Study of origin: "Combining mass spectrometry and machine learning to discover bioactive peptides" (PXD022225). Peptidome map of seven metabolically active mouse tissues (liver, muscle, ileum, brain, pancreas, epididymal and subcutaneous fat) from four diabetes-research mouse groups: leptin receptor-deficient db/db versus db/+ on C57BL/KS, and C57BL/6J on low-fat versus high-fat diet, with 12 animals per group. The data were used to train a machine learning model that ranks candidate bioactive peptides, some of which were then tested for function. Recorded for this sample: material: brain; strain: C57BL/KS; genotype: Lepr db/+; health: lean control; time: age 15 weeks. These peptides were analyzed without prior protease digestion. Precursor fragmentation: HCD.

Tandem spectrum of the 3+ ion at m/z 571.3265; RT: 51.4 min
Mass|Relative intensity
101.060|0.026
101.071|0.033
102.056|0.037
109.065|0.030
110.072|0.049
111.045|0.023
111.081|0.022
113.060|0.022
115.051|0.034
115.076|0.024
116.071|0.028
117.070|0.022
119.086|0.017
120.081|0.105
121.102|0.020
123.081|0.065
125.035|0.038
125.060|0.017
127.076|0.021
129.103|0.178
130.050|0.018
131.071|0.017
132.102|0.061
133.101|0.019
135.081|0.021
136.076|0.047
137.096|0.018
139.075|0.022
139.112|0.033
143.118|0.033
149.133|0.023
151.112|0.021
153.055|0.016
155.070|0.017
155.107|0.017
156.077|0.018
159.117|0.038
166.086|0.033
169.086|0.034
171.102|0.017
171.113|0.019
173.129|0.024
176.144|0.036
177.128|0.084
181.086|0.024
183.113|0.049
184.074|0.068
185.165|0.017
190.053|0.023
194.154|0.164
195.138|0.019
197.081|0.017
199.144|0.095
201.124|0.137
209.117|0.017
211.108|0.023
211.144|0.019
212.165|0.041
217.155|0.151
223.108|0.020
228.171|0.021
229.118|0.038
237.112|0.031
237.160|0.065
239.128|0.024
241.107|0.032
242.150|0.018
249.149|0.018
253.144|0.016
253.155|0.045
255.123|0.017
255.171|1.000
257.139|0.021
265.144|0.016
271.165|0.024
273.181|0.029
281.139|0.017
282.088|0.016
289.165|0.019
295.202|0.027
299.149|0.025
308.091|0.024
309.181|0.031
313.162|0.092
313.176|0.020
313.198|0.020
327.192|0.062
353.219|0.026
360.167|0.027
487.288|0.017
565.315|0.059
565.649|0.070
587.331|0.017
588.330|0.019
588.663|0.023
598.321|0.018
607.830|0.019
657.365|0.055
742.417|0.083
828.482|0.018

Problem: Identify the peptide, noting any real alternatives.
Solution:
1. EVGIVKEEQLKVHGF, probable, 90%

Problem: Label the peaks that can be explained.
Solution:
101.071 imm Q
102.056 a1
110.072 imm H
120.081 imm F
166.086 y1
201.124 a2
211.108 b2-H2O
223.108 y2
229.118 b2
360.167 y3
565.315 precursor-H2O+++
565.649 precursor-H2O+++ isotope
587.331 y5
607.830 y10++
657.365 y11++
742.417 y13++